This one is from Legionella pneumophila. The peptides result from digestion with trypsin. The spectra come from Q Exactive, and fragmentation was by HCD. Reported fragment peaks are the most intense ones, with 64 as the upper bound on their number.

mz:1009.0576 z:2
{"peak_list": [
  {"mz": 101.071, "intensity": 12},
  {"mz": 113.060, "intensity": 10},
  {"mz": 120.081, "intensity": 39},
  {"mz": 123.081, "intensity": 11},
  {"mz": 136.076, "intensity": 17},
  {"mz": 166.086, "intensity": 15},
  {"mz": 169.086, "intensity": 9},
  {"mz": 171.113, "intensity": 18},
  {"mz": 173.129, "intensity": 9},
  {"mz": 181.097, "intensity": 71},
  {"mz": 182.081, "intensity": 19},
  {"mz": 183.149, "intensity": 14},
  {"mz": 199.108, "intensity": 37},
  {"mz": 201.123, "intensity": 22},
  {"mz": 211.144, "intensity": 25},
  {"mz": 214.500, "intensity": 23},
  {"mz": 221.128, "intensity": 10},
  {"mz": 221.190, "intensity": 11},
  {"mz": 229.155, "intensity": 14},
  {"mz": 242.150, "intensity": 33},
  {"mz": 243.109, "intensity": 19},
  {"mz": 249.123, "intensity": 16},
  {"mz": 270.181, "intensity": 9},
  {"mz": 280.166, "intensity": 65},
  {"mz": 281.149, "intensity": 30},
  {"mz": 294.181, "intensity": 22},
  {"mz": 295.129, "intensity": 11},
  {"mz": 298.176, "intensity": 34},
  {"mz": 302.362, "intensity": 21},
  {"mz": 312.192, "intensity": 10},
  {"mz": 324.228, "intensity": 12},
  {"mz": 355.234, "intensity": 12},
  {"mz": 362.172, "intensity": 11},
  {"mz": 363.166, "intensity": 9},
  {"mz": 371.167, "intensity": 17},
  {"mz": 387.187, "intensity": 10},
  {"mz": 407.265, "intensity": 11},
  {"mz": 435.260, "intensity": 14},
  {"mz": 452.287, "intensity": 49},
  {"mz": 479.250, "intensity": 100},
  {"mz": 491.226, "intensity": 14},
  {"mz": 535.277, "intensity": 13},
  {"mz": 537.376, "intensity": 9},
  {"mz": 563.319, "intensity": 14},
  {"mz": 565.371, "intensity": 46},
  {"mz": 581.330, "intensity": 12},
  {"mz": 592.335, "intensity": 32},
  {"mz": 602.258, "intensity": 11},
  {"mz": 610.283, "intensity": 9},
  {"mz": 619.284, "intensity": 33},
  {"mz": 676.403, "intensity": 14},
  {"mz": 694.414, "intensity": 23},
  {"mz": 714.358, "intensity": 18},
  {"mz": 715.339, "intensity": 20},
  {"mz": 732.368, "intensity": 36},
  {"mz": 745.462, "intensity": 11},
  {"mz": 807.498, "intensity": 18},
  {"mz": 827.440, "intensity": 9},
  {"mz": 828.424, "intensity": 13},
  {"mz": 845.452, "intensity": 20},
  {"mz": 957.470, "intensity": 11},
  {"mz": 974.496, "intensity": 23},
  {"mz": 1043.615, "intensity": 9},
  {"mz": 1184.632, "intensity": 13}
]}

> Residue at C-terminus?
It is tyrosine (Y).

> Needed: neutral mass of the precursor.
The neutral mass is 2016.101 Da, from (m/z − 1.00728) × 2.

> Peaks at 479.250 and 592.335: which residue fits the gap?
It works out to 113.085, which fits leucine or isoleucine (L/I) (residue mass 113.084).

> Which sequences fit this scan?
TFNQQIIEPLLQLPTVY
ID confidence: confident

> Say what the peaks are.
101.071 is imm Q, 120.081 is imm F, 136.076 is imm Y, 182.081 is y1, 221.128 is a2, 249.123 is b2, 280.166 is int(PTV-H2O), 281.149 is y2, 294.181 is int(LPT-H2O), 298.176 is int(PTV), 312.192 is int(LPT), 324.228 is int(PLL), 355.234 is int(QII), 363.166 is b3, 371.167 is int(NQQ), 452.287 is int(PLLQ), 479.250 is y4, 491.226 is b4, 565.371 is int(PLLQL), 592.335 is y5, 602.258 is b5-NH3, 619.284 is b5, 714.358 is b6-H2O, 715.339 is b6-NH3, 732.368 is b6, 827.440 is b7-H2O, 828.424 is b7-NH3, 845.452 is b7, 957.470 is b8-NH3, 974.496 is b8, 1043.615 is y9, 1184.632 is b10

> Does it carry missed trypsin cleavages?
There are none.